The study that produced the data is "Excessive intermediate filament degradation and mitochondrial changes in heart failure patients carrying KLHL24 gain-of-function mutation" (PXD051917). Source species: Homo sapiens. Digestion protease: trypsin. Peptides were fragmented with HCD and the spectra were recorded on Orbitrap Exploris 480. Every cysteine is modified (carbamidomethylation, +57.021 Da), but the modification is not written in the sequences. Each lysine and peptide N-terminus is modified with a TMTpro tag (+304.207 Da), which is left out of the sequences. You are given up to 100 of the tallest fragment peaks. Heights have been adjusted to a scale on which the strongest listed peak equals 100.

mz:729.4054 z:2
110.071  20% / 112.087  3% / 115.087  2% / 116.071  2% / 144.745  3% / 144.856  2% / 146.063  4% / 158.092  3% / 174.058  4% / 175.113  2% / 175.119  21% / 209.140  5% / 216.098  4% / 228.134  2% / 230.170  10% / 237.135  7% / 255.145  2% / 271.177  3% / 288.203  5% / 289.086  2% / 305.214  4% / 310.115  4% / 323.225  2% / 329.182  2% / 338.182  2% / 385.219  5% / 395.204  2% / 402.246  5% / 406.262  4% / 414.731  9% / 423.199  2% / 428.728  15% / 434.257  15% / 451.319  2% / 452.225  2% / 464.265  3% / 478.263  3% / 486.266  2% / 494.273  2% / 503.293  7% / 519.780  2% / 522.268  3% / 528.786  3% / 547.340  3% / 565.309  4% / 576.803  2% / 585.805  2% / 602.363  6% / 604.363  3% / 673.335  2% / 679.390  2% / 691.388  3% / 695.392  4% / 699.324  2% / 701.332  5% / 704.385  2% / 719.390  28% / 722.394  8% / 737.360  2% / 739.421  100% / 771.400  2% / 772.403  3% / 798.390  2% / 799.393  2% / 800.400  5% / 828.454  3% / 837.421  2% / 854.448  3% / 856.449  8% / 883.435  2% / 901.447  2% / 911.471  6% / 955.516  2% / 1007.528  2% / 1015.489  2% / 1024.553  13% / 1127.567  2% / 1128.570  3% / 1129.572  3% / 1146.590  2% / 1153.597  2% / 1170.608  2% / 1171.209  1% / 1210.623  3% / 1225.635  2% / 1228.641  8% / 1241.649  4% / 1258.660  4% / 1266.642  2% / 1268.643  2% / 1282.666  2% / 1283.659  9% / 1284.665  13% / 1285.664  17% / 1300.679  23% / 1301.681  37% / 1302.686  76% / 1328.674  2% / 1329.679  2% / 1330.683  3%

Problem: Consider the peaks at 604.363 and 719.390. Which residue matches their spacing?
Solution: It works out to 115.027, which fits aspartate (D) (residue mass 115.027).

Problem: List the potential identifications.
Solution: ELGDHVTNLR
Conf.: 99%

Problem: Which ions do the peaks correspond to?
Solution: y1 (175.119); y2 (288.203); y3 (402.246); y4 (503.293); y5 (602.363); y6 (739.421); y7 (854.448); y8 (911.471); y9 (1024.553); b1 (434.257); b2 (547.340); b3 (604.363); b4 (719.390); b5 (856.449); b5²⁺ (428.728); b6 (955.516); b6²⁺ (478.263); b7²⁺ (528.786); b8 (1170.608); b8²⁺ (585.805); y1-NH3 (158.092); y2-NH3 (271.177); y3-NH3 (385.219); y4-NH3 (486.266); y6-NH3 (722.394); y7-NH3 (837.421); y9-NH3 (1007.528); b7-H2O²⁺ (519.780); b8-H2O²⁺ (576.803); a1 (406.262); a5 (828.454); HV-CO internal (209.140); TN internal (216.098); NL internal (228.134); HV internal (237.135); GDH internal (310.115); TNL internal (329.182); HVT internal (338.182); LGDH internal (423.199); HVTN internal (452.225); Imm-H (110.071); Imm-R-NH3 (112.087); cleaved tag (305.214)

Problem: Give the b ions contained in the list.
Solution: b1, b2, b3, b4, b5, b6, b7 and b8.

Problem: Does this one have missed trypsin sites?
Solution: Count: 0.

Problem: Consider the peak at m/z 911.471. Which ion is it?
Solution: Ion: y8. m/z: 911.471. Corresponds to the last 8 residues (GDHVTNLR), charge 1+.

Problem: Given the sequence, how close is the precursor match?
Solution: That is an error of +0.3 ppm, since the calculated m/z is 729.4052.